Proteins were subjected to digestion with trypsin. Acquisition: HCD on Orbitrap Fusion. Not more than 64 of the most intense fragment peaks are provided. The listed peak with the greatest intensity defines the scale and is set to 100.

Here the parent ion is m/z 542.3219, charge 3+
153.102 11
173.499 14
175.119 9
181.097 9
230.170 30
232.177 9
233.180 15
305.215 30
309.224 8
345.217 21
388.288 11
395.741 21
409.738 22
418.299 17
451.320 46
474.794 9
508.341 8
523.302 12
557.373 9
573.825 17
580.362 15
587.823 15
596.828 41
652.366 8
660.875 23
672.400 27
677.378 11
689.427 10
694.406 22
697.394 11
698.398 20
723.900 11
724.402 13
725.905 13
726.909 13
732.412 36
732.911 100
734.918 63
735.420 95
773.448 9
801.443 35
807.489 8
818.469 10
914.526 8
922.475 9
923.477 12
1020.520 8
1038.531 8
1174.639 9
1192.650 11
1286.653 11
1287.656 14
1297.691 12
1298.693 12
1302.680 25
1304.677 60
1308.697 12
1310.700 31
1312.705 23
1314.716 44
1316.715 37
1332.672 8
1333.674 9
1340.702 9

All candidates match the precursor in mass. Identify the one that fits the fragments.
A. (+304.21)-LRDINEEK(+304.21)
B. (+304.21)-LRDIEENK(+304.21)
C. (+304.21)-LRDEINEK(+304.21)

(+304.21)-LRDEINEK(+304.21), labeled C.

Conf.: firm
What each peak is:
y1+: 451.32
y2+: 580.36
y3+: 694.41
y4+: 807.49
b1+: 418.30
b3+: 689.43
b3++: 345.22
b4+: 818.47
b4++: 409.74
b6++: 523.30
b7+: 1174.64
b7++: 587.82
y3-NH3+: 677.38
b2-NH3+: 557.37
b3-NH3+: 672.40
b4-NH3+: 801.44
b5-NH3+: 914.53
tag ion: 305.22